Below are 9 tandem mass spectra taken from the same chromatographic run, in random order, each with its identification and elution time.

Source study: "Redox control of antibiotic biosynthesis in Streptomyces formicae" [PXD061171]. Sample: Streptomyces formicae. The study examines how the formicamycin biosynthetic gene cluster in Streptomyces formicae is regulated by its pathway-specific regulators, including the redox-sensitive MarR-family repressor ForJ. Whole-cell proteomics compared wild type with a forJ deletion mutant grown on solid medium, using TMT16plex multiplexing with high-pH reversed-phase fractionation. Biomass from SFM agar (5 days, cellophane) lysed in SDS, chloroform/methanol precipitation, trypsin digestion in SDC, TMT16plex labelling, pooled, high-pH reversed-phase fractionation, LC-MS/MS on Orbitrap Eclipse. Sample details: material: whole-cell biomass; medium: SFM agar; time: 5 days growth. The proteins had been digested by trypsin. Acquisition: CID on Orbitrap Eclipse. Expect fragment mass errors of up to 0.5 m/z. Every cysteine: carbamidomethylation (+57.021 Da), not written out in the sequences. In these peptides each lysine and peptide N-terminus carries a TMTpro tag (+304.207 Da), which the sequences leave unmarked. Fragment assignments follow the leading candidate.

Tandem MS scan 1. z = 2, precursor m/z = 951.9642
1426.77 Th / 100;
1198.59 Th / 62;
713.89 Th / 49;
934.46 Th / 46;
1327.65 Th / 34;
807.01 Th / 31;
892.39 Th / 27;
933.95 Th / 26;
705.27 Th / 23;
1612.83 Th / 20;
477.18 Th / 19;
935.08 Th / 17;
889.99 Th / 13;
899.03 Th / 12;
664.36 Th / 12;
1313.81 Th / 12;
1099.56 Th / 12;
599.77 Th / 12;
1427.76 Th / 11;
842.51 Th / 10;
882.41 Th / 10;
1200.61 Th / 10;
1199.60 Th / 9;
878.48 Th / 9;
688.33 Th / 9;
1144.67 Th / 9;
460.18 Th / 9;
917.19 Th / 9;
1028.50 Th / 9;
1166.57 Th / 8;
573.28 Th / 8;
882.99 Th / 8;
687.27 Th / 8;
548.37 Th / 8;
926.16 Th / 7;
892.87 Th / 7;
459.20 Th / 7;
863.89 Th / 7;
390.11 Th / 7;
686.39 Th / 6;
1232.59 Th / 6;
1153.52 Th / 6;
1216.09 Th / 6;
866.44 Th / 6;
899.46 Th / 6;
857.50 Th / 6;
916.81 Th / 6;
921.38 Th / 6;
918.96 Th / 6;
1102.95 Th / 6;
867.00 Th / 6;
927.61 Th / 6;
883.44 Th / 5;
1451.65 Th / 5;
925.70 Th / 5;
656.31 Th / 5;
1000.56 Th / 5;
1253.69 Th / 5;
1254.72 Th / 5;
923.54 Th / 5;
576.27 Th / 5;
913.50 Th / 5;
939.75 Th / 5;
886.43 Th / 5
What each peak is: 477.18 is y4, 576.27 is y5 +V, 705.27 is y6 +E, 1451.65 is y14, 656.31 is b3 +FGF, 842.51 is b5 +GE, 913.50 is b6 +A, 1028.50 is b7 +D, 1099.56 is b8 +A, 1198.59 is b9 +V, 1327.65 is b10 +E, 1426.77 is b11 +V, 1612.83 is b12 +W, 459.20 is y4-H2O, 460.18 is y4-NH3, 687.27 is y6-H2O, 688.33 is y6-NH3, 857.50 is y8-H2O, 1000.56 is a7, 1199.60 is b9 isotope, 1427.76 is b11 isotope
Possible peptides:
  FGFGEADAVEVWNGT [99%]
Retention time: 96.1 min

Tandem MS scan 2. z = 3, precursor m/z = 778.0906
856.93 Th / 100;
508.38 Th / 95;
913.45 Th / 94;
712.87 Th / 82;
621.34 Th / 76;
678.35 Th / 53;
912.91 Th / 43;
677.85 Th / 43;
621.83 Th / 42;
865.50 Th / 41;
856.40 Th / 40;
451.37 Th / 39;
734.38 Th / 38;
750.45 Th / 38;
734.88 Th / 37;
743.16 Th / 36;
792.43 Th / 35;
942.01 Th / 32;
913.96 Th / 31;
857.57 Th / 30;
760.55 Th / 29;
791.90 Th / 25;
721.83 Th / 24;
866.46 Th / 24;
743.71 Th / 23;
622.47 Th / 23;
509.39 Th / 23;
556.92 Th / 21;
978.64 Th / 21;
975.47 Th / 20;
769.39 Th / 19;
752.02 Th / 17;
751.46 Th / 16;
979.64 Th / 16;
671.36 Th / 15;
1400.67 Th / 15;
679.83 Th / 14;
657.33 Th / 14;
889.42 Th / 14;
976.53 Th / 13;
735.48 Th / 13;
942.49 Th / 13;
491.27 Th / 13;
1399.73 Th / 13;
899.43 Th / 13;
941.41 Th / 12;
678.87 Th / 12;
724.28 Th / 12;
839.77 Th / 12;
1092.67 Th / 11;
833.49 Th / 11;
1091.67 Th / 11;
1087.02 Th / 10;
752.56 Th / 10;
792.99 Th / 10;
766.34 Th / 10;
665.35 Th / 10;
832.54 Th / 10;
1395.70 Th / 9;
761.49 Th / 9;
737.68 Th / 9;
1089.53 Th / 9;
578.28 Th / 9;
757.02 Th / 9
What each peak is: 451.37 is y1 +K, 508.38 is y2 +G, 750.45 is y4 +EL, 865.50 is y5 +D, 978.64 is y6 +L, 1091.67 is y7 +L, 491.27 is b2 +AD, 975.47 is b6, 556.92 is b7^2+ +H, 678.35 is b9^2+ +EL, 734.88 is b10^2+ +L, 791.90 is b11^2+ +D, 856.40 is b12^2+ +E, 913.45 is b13^2+ +L, 941.41 is b14^2+ +G, 621.34 is y3 or b8^2+, 509.39 is y2 isotope, 751.46 is y4 isotope, 866.46 is y5 isotope, 976.53 is b6 isotope, 979.64 is y6 isotope
Possible peptides:
  ADENQLHELLDELGK [99%]
Retention time: 92.3 min

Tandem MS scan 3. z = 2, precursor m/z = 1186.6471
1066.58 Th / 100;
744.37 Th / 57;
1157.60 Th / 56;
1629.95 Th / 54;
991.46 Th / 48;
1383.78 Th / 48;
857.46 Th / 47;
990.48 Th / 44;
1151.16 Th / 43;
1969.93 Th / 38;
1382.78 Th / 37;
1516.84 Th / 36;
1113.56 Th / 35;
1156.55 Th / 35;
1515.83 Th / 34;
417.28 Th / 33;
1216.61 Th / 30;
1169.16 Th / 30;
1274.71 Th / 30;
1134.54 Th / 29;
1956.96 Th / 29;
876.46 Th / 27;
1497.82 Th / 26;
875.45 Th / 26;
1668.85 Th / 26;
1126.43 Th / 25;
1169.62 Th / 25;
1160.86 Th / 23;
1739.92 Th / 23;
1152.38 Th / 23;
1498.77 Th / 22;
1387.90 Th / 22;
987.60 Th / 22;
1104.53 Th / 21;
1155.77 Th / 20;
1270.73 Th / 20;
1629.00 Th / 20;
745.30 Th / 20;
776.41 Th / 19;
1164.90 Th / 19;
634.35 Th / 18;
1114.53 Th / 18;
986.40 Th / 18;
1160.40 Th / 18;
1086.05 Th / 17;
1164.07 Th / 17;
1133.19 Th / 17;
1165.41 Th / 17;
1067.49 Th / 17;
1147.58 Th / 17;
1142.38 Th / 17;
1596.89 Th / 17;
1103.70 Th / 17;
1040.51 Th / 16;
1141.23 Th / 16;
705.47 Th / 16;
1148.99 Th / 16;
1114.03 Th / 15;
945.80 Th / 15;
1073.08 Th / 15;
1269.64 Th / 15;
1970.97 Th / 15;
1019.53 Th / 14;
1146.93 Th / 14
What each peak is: 417.28 is y3 +IRE, 744.37 is y6 +PDD, 857.46 is y7 +L, 986.40 is y8 +E, 1156.55 is y10 +GL, 1269.64 is y11 +L, 1382.78 is y12 +L, 1497.82 is y13 +D, 1596.89 is y14 +V, 634.35 is b3 +VTE, 705.47 is b4 +A, 776.41 is b5 +A, 875.45 is b6 +V, 990.48 is b7 +D, 1103.70 is b8 +L, 1216.61 is b9 +L, 1515.83 is b12 +GLE, 1629.00 is b13 +L, 745.30 is y6 isotope, 1498.77 is y13 isotope, 1516.84 is b12 isotope
Possible peptides:
  VTEAAVDLLGLELPDDIRE [99%]
Retention time: 104.6 min

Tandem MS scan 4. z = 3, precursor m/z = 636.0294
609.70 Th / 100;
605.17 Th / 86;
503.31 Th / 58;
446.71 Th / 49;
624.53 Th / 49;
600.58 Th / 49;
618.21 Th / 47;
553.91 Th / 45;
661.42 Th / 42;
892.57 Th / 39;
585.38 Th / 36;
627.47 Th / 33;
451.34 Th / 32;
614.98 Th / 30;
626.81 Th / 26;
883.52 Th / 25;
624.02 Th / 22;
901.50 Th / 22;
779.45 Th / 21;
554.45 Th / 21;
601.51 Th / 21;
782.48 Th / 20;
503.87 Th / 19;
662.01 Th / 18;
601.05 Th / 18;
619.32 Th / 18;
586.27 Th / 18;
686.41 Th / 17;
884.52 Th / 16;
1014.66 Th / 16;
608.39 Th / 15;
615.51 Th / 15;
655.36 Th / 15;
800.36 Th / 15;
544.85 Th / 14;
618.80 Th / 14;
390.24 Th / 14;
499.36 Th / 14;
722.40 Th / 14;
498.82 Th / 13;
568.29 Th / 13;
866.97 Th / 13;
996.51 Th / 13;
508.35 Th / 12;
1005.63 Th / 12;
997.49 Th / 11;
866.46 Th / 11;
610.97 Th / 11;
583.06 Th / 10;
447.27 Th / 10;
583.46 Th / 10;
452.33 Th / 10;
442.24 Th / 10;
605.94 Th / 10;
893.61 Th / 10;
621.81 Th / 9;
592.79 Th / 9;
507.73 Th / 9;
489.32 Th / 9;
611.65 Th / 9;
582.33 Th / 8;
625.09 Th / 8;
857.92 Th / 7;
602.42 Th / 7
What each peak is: 585.38 is y5, 686.41 is y6 +T, 800.36 is y7 +N, 901.50 is y8 +T, 451.34 is y8^2+, 1014.66 is y9 +I, 507.73 is y9^2+, 592.79 is y11^2+ +GI, 608.39 is b3 +FGV, 722.40 is b4 +N, 779.45 is b5 +G, 892.57 is b6 +I, 1005.63 is b7 +I, 503.31 is b7^2+, 553.91 is b8^2+ +T, 610.97 is b9^2+ +N, 661.42 is b10^2+ +T, 866.46 is b14^2+, 586.27 is y5 isotope, 893.61 is b6 isotope
Possible peptides:
  FGVNGIITNTPDVVR [99%]
Retention time: 81.8 min

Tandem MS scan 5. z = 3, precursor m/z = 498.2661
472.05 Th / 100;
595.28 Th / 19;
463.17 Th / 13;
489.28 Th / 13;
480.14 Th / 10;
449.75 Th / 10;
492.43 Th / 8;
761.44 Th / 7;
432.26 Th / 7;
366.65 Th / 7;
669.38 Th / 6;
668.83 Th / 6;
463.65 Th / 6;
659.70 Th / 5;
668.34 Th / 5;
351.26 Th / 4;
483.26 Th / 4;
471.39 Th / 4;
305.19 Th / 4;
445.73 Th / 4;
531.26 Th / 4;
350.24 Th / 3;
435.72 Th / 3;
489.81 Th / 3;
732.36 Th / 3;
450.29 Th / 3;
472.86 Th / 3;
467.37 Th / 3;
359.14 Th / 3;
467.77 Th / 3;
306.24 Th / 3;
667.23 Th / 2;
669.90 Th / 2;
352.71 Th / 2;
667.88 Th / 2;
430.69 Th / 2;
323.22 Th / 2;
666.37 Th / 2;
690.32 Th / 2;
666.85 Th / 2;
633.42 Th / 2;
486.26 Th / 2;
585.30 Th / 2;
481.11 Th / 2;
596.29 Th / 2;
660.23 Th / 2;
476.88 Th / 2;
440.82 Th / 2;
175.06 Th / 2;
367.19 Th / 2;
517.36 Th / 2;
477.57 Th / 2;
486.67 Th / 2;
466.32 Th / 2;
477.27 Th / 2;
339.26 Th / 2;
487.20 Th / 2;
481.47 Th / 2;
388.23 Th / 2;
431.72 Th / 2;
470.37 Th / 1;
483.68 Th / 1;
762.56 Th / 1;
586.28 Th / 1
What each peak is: 432.26 is y4, 595.28 is y5 +Y, 732.36 is y6 +H, 366.65 is y6^2+, 430.69 is y8^2+ +GA, 463.17 is b2 +TG, 633.42 is b4 +GL, 761.44 is b6 +GA, 449.75 is b7^2+ +H, 531.26 is b8^2+ +Y, 596.29 is y5 isotope, 762.56 is b6 isotope
Possible peptides:
  TGGLGAHYGAER [99%]
Retention time: 42.5 min

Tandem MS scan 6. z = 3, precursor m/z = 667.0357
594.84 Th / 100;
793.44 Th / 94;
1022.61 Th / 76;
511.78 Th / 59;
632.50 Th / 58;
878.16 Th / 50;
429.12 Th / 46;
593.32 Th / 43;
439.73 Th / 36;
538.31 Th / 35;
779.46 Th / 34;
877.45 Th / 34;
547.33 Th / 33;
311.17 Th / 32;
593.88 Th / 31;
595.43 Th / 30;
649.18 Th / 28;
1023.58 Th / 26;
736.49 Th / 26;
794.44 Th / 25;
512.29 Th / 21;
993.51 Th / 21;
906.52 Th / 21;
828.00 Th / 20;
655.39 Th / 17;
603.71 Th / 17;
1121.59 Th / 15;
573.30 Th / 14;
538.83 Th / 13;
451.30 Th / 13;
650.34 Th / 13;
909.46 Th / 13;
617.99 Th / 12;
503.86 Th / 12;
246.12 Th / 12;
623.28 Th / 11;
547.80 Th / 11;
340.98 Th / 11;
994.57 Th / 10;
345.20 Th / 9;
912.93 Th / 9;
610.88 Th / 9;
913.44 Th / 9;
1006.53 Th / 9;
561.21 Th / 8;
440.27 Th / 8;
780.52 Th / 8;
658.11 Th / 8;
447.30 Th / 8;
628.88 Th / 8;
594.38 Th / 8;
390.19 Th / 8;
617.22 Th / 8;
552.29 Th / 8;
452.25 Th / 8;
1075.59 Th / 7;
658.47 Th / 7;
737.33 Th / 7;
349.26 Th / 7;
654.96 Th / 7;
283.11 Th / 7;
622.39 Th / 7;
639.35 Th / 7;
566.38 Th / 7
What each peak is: 246.12 is y2 +AR, 345.20 is y3 +V, 573.30 is y5 +DL, 736.49 is y6 +Y, 793.44 is y7 +G, 906.52 is y8 +I, 993.51 is y9 +S, 1121.59 is y10 +Q, 561.21 is y10^2+, 610.88 is y11^2+ +V, 447.30 is b2 +AA, 779.46 is b5 +FGQ, 390.19 is b5^2+, 1006.53 is b7 +VQ, 547.33 is b8^2+ +S, 632.50 is b10^2+ +IG, 828.00 is b13^2+ +YDL, 877.45 is b14^2+ +V, 912.93 is b15^2+ +A, 552.29 is y10-H2O^2+, 1075.59 is b8-H2O, 538.31 is b8-H2O^2+, 594.84 is b9-H2O^2+, 566.38 is a3, 737.33 is y6 isotope, 780.52 is b5 isotope, 794.44 is y7 isotope, 994.57 is y9 isotope
Possible peptides:
  AAFGQVQSIGYDLVAR [99%]
Retention time: 88.1 min

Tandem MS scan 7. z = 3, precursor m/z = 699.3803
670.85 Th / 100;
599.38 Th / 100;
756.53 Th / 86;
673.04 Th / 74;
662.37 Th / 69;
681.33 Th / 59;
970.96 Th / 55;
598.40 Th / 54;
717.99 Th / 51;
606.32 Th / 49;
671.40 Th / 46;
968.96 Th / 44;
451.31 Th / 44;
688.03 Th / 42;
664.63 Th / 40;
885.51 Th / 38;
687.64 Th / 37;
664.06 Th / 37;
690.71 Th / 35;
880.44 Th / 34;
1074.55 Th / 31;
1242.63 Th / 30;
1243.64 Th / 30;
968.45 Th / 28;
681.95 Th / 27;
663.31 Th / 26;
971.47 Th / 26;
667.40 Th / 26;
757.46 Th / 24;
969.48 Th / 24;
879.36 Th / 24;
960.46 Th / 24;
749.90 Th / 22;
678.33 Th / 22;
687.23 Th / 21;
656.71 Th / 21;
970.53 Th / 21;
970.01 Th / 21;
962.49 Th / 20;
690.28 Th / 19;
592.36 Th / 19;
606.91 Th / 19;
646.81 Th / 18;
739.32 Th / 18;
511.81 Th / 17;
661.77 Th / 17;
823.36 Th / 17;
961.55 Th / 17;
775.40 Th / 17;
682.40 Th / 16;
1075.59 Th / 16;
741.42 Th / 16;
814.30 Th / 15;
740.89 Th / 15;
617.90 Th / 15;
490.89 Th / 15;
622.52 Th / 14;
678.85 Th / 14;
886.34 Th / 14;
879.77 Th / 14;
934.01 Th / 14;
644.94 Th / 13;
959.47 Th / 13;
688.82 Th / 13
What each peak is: 451.31 is y1 +K, 598.40 is y2 +F, 756.53 is y4 +GT, 885.51 is y5 +E, 511.81 is y6^2+ +H, 717.99 is y10^2+, 662.37 is b3 +ELD, 960.46 is b6 +LAN, 1074.55 is b7 +N, 606.32 is b8^2+ +H, 670.85 is b9^2+ +E, 749.90 is b11^2+ +GT, 740.89 is b11-H2O^2+, 775.40 is y11^2+ or b4, 663.31 is b3 isotope, 886.34 is y5 isotope, 961.55 is b6 isotope, 1075.59 is b7 isotope
Possible peptides:
  ELDLANNHEGTFK [99%]
Retention time: 64.9 min

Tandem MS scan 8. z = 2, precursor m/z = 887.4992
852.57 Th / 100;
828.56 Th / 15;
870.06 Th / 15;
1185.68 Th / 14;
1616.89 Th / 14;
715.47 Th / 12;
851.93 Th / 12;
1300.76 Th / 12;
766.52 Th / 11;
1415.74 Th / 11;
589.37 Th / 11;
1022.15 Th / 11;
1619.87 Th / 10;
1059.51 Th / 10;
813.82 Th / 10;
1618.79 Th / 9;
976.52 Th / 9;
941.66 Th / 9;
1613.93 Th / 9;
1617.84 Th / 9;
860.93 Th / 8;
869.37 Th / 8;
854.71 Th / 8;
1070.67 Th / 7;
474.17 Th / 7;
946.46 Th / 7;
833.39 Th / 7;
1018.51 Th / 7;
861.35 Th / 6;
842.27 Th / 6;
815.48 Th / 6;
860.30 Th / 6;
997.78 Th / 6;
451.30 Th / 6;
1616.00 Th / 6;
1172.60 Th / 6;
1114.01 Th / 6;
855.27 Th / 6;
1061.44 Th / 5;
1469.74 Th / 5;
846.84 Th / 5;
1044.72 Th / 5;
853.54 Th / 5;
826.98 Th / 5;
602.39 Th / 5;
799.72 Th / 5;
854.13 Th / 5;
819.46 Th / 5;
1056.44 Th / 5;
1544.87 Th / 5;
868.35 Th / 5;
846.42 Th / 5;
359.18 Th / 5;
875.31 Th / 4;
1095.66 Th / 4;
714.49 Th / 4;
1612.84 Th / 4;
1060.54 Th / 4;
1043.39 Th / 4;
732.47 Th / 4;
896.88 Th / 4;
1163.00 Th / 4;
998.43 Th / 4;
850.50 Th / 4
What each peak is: 359.18 is y3 +AIR, 474.17 is y4 +D, 589.37 is y5 +D, 833.39 is y7 +ED, 946.46 is y8 +I, 1059.51 is y9 +L, 1172.60 is y10 +L, 602.39 is b3 +PSL, 715.47 is b4 +L, 828.56 is b5 +L, 941.66 is b6 +I, 1070.67 is b7 +E, 1185.68 is b8 +D, 1300.76 is b9 +D, 1415.74 is b10 +D, 815.48 is y7-H2O, 1469.74 is b11-NH3, 1060.54 is y9 isotope
Possible peptides:
  PSLLLIEDDDAIR [99%]
Retention time: 90.2 min

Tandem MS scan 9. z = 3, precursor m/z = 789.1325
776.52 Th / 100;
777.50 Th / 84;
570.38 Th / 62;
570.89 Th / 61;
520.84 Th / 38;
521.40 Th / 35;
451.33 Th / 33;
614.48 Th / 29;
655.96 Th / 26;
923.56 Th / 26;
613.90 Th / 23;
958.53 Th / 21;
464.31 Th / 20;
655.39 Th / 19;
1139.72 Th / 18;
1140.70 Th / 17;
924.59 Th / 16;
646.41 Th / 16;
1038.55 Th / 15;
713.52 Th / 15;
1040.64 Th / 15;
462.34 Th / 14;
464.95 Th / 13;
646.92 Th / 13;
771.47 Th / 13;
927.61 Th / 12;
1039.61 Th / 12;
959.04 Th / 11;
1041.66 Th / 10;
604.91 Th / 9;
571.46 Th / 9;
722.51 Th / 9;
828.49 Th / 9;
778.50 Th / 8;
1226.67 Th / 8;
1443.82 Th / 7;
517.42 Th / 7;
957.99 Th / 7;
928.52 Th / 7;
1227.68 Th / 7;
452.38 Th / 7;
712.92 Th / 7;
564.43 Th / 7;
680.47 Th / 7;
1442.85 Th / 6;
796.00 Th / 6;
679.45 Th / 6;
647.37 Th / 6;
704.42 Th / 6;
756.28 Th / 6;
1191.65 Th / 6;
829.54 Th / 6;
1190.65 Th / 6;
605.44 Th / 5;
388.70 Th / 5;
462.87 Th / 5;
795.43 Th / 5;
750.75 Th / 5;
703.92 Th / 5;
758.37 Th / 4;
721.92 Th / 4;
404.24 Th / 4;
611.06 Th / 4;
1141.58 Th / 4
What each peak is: 451.33 is y1 +K, 564.43 is y2 +L, 679.45 is y3 +D, 776.52 is y4 +P, 388.70 is y4^2+, 923.56 is y5 +F, 462.34 is y5^2+, 1038.55 is y6 +D, 1226.67 is y8 +ST, 404.24 is b1 +V, 517.42 is b2 +L, 614.48 is b3 +P, 713.52 is b4 +V, 828.49 is b5 +D, 927.61 is b6 +V, 464.31 is b6^2+, 1040.64 is b7 +L, 520.84 is b7^2+, 570.38 is b8^2+ +V, 1442.85 is b11 +STD, 721.92 is b11^2+, 795.43 is b12^2+ +F, 958.53 is b15^2+ +PDL, 712.92 is b11-H2O^2+, 604.91 is b9-H2O^2+ or y8-H2O^2+, 613.90 is y8^2+ or b9^2+, 1139.72 is b8 or y7, 452.38 is y1 isotope, 829.54 is b5 isotope, 924.59 is y5 isotope, 928.52 is b6 isotope, 1039.61 is y6 isotope, 1041.66 is b7 isotope, 1227.68 is y8 isotope
Possible peptides:
  VLPVDVLVSTDFPDLK [99%]
Retention time: 107.1 min